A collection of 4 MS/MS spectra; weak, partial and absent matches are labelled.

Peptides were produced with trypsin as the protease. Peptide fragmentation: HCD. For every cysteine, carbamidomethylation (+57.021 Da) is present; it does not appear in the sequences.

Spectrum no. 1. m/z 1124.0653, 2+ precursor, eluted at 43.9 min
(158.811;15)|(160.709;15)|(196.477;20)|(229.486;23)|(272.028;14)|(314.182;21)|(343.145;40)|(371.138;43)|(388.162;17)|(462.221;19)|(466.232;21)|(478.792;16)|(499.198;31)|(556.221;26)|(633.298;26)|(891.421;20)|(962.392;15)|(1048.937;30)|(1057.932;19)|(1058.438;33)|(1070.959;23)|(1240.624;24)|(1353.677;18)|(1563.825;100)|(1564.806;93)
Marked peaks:
internal QGK	314.182
a3	343.145
b3	371.138
y4	466.232
b4	499.198
b5	556.221
y12	1353.677
y14	1563.825
ID: CN(-nh3)LQGKPIITATQMLESMTK
Confidence: 20%
Lower-ranked matches: CNLQ(-nh3)GKPIITATQMLESMTK - 15%
Too few site-determining ions to place the modification firmly.

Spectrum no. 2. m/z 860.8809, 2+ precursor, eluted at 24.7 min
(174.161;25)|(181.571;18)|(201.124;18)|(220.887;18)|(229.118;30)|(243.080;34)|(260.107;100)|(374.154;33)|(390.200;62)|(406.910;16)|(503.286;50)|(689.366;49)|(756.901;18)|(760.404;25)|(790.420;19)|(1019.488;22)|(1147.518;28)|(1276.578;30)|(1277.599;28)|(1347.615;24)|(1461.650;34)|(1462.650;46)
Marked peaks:
b2-NH3	243.080
b2	260.107
b3	374.154
y3	390.200
y4	503.286
y5	689.366
y6	760.404
y10	1276.578
y11	1347.615
y12	1461.650
y12 isotope	1462.650
ID: MQNAEEEEAWINEK
Confidence: 99%
PTMs: none
Bonds covered: 7 of 13

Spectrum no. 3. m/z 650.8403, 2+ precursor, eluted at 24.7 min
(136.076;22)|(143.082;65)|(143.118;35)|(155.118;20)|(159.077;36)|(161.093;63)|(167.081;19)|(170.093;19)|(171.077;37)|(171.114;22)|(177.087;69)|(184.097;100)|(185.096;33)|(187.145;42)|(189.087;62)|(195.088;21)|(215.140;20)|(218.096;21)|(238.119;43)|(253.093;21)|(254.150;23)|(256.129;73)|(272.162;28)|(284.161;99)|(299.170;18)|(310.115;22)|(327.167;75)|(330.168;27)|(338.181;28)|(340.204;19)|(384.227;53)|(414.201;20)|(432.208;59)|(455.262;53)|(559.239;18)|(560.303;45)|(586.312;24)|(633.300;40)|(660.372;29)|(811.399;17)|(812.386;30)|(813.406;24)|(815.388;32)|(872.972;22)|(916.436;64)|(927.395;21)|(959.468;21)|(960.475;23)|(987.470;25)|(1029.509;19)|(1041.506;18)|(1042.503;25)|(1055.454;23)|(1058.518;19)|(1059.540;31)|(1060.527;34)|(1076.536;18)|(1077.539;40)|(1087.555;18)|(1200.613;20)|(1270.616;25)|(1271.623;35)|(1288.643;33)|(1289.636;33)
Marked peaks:
a2	143.118
b2	171.114
b3-H2O	254.150
b3	272.162
y3	586.312
y5	815.388
y6	916.436
ID: GITITNDK(bio)GR
Confidence: 40%

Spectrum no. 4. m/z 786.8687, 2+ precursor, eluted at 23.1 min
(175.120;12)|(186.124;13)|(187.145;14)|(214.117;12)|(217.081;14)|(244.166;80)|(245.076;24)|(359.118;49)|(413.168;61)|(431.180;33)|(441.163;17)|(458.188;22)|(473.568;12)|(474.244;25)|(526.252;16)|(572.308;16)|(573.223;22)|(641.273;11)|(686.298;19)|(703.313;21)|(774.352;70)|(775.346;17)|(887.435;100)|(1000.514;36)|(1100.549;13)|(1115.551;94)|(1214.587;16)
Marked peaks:
y1	175.120
internal NV-CO	186.124
internal NV	214.117
a2	217.081
b2	245.076
b3	359.118
b4-NH3	441.163
b4	458.188
y4	474.244
b5	573.223
b6	686.298
y6	703.313
y7	774.352
y8	887.435
y9	1000.514
y10	1115.551
ID: N(deam)ENVDIIANDQGNR
Confidence: 95%
PTMs: deamidation on N1
Bonds covered: 9 of 13